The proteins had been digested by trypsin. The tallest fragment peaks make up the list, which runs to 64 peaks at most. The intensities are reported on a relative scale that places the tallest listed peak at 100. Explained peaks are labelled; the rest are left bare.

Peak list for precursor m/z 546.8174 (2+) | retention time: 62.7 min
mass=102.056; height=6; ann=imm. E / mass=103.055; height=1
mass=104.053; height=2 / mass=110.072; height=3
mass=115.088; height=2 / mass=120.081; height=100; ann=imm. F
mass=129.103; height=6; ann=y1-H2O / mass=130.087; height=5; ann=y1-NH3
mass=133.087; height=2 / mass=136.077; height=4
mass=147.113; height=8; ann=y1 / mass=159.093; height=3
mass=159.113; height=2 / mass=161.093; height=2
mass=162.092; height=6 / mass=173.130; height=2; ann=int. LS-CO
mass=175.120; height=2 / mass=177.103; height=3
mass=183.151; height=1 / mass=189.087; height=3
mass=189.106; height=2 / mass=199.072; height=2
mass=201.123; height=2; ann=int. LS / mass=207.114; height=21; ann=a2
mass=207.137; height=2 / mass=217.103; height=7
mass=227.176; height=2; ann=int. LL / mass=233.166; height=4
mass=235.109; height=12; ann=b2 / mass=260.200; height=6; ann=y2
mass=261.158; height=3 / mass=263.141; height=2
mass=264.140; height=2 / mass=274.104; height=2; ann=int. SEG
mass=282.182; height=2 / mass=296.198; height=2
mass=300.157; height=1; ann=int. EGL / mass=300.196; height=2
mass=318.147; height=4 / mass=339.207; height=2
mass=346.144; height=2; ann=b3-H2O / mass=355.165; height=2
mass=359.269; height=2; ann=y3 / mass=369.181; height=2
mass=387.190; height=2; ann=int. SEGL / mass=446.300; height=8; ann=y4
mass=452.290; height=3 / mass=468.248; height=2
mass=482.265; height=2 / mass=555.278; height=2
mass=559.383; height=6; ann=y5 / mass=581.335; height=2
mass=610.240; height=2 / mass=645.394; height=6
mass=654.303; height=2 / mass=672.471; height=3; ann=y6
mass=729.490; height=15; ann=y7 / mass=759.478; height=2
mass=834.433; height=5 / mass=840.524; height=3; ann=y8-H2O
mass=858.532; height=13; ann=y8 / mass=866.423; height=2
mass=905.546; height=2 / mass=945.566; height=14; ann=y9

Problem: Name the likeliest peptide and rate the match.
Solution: FSEGLLSVIK, probability 99%

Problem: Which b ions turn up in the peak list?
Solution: b2.